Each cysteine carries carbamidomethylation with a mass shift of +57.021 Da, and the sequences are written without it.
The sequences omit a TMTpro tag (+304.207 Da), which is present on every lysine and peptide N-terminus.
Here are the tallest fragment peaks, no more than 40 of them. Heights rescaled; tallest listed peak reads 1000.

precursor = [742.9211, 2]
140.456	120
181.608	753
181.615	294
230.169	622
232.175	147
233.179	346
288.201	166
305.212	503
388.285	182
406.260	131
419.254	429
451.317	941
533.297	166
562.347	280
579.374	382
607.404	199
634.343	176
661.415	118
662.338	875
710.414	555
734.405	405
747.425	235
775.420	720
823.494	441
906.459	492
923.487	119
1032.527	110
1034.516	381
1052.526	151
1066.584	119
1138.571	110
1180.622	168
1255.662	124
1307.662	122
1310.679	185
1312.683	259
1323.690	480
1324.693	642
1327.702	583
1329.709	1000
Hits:
1. NNELMQK, probability 99%
Mods: only the fixed ones; Elemental formula: C51[13C]14H111N13[15N]4O19S; Calculated monoisotopic mass: 1483.8314 Da; Bonds covered: 6 of 6; Protein: Serine/threonine-protein kinase PRP4 homolog (PRP4K, Q13523); Location: 721-727
Assignments: 451.317 y1, 579.374 y2, 710.414 y3, 823.494 y4, 1066.584 y6, 419.254 b1, 533.297 b2, 662.338 b3, 775.420 b4, 906.459 b5, 1034.516 b6, 562.347 y2-NH3, 634.343 a3, 747.425 a4, 734.405 parent-NH3^2+, 305.212 cleaved tag

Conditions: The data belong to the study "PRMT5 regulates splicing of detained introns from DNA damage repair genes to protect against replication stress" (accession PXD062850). Material from Homo sapiens was analysed. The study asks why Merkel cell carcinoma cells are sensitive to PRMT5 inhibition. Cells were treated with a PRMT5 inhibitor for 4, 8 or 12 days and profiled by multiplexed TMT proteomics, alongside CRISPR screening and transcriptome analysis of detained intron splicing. Sample details: material: Merkel cell carcinoma cells. Protein digestion was performed with trypsin. Measured on Orbitrap Eclipse (HCD).